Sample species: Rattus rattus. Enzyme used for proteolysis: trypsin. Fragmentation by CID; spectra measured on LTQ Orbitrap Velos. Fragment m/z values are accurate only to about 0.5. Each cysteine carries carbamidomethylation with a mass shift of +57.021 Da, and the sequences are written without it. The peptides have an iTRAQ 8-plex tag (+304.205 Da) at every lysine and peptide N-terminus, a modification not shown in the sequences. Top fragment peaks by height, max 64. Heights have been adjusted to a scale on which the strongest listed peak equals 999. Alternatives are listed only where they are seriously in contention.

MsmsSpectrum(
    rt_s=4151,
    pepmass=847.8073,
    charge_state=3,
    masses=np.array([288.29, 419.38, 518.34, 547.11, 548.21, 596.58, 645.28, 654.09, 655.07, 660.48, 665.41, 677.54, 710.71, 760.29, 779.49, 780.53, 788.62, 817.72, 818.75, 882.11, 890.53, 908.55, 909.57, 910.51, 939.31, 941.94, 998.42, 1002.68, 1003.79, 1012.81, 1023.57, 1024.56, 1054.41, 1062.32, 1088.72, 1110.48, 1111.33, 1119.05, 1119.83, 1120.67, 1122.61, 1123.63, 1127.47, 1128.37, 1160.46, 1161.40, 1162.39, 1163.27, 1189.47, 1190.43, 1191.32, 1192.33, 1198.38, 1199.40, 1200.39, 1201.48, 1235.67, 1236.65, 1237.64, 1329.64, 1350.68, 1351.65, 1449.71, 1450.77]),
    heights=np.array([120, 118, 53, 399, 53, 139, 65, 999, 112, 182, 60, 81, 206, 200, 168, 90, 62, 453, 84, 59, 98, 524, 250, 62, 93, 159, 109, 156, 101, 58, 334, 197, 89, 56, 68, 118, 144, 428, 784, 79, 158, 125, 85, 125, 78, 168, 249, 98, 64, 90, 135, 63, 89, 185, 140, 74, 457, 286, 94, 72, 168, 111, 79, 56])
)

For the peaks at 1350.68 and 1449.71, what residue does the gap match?
Spacing 99.03 -> valine (V), residue mass 99.07.

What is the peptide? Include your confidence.
NQIKVDLVDENFTELR
Probability: 99%

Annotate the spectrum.
288.29,y2+
419.38,b1+
518.34,y4+
547.11,b4++
596.58,b5++
654.09,b6++
660.48,b3+
665.41,y5+
710.71,b7++
760.29,b8++
779.49,y6+
780.53,y6+ M+1
817.72,b9++
882.11,b10++
890.53,y7-H2O+
908.55,y7+
909.57,y7+ M+1
939.31,b11++
941.94,y13++
998.42,y14++
1012.81,b12++
1023.57,y8+
1024.56,y8+ M+1
1062.32,y15++
1122.61,y9+
1123.63,y9+ M+1
1235.67,y10+
1236.65,y10+ M+1
1350.68,y11+
1351.65,y11+ M+1
1449.71,y12+
1450.77,y12+ M+1

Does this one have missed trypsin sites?
1 found, after K4.

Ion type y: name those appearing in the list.
y2, y4, y5, y6, y7, y8, y9, y10, y11, y12, y13, y14 and y15.